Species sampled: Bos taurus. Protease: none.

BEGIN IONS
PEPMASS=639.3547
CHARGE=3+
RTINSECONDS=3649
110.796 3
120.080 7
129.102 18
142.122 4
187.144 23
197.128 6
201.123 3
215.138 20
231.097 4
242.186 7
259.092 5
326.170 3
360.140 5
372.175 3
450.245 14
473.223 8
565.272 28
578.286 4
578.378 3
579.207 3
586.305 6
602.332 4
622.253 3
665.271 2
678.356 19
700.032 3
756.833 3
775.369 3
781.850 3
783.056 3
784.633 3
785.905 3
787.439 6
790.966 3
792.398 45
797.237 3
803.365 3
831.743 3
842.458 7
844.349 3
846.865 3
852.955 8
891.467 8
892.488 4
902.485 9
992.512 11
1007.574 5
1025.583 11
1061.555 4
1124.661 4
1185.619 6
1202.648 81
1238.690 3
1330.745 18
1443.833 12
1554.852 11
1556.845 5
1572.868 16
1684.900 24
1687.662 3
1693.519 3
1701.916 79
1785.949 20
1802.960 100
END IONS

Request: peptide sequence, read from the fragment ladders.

Since the precursor at m/z 639.3547 has charge 3+, its neutral mass is 1915.042 Da.

y ions read from the C-terminal end; the starting point is water plus a proton (19.018):
y? 450.245: +431.227 = a stretch of undetermined residues
y? 565.272: +115.027 = D
y? 678.356: +113.084 = L/I
y? 792.398: +114.042 = N
y? 891.467: +99.069 = V
y? 992.512: +101.045 = T
y? 1202.648: +210.136 = a gap that fits L/I + P (order open)
y? 1330.745: +128.097 = K
y? 1443.833: +113.088 = L/I
y? 1572.868: +129.035 = E
y? 1701.916: +129.048 = E
y? 1802.960: +101.044 = T
Mass difference, last y ion to MH+: 113.09 = L/I

b ladder from the N-terminus, baseline proton = 1.007:
b2 215.138: +214.131 = a gap that fits L/I + T (order open)
b4 473.223: +258.085 = a mass that would fit E + E
b5 586.305: +113.082 = L/I
b? 1025.583: +439.278 = a stretch of undetermined residues
b? 1124.661: +99.078 = V
b? 1238.690: +114.029 = N

These steps get as far as LTEELK<210.136>TVNLD<431.227>, leaving the gaps open. Leu and Ile weigh the same, so both are written L.

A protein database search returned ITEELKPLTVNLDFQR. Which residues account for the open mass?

PL weighs 210.137, for the gap of 210.136.
FQR weighs 431.228, for the gap of 431.227.
Whole peptide: calculated 1915.041 Da, measured 1915.042.

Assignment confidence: high, 99%
Peak labels: 450.245 y(3) +FQR, 565.272 y(4) +D, 678.356 y(5) +L, 792.398 y(6) +N, 891.467 y(7) +V, 992.512 y(8) +T, 1202.648 y(10) +PL, 1330.745 y(11) +K, 1443.833 y(12) +L, 1572.868 y(13) +E, 1701.916 y(14) +E, 1802.960 y(15) +T, 215.138 b(2) +IT, 473.223 b(4) +EE, 586.305 b(5) +L, 1025.583 b(9), 1124.661 b(10) +V, 1238.690 b(11) +N, 775.369 y(6)-NH3, 1185.619 y(10)-NH3, 1554.852 y(13)-H2O, 1684.900 y(14)-NH3, 842.458 y(14)-H2O++, 197.128 b(2)-H2O, 326.170 b(3)-H2O, 1007.574 b(9)-H2O, 187.144 a(2), 201.123 int TV, 231.097 int TE, 242.186 int LK, 259.092 int EE, 360.140 int TEE, 372.175 int EEL, 120.080 F immonium